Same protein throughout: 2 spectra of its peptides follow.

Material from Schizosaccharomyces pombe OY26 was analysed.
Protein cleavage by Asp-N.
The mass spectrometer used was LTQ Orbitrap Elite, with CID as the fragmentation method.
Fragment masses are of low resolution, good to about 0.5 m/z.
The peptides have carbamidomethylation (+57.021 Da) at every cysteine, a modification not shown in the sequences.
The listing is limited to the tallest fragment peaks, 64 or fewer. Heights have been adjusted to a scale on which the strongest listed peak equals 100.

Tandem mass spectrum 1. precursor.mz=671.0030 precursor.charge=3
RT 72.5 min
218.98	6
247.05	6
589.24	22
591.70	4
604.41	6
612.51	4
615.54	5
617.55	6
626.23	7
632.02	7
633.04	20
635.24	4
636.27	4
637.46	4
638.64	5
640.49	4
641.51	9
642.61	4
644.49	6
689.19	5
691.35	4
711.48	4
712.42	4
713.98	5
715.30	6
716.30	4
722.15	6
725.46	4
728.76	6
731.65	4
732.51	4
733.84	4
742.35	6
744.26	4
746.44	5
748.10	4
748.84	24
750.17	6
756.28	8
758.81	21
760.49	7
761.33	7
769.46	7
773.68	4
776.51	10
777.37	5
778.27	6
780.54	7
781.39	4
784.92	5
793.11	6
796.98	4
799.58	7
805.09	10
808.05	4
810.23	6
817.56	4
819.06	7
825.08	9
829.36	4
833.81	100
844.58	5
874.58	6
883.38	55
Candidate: DMVGISRSCTKWNVMVK
Probability correct: 99%
Peak assignments:
* 247.05 = b2
* 589.24 = y15 3+ or b15 3+
* 633.04 = y16 3+
* 748.84 = y12 2+
* 776.51 = y6
* 777.37 = y6 isotope
* 805.09 = y13 2+
* 833.81 = y14 2+
* 883.38 = b15 2+ or y15 2+

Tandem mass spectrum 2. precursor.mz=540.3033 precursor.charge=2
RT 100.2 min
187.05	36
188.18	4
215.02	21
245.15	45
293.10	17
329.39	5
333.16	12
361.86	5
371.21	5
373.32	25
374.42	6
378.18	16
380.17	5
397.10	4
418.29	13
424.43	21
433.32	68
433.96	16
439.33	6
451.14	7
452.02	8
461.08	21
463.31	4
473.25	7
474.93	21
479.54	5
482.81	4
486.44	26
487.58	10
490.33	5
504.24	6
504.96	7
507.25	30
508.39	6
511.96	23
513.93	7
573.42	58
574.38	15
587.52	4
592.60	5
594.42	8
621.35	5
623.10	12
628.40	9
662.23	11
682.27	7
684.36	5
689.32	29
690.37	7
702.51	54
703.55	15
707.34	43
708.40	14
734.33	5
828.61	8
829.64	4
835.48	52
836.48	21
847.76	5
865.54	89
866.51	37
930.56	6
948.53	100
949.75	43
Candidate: DVYESLKLL
Probability correct: 99%
Peak assignments:
* 187.05 = a2
* 215.02 = b2
* 245.15 = y2
* 373.32 = y3
* 374.42 = y3 isotope
* 378.18 = b3
* 418.29 = b7 2+
* 424.43 = y7-H2O 2+
* 433.32 = y7 2+
* 474.93 = b8 2+
* 482.81 = y8 2+
* 486.44 = y4
* 487.58 = y4 isotope
* 507.25 = b4
* 508.39 = b4 isotope
* 573.42 = y5
* 574.38 = y5 isotope
* 684.36 = y6-H2O
* 689.32 = b6-H2O
* 690.37 = b6-H2O isotope
* 702.51 = y6
* 703.55 = y6 isotope
* 707.34 = b6
* 708.40 = b6 isotope
* 835.48 = b7
* 836.48 = b7 isotope
* 865.54 = y7
* 866.51 = y7 isotope
* 930.56 = b8-H2O
* 948.53 = b8

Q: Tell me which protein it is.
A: Acetolactate synthase, mitochondrial (ilv1, P36620).

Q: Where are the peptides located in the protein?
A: DMVGISRSCTKWNVMVK (200-216), DVYESLKLL (422-430).

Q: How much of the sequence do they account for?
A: 26 out of 669 residues (4%).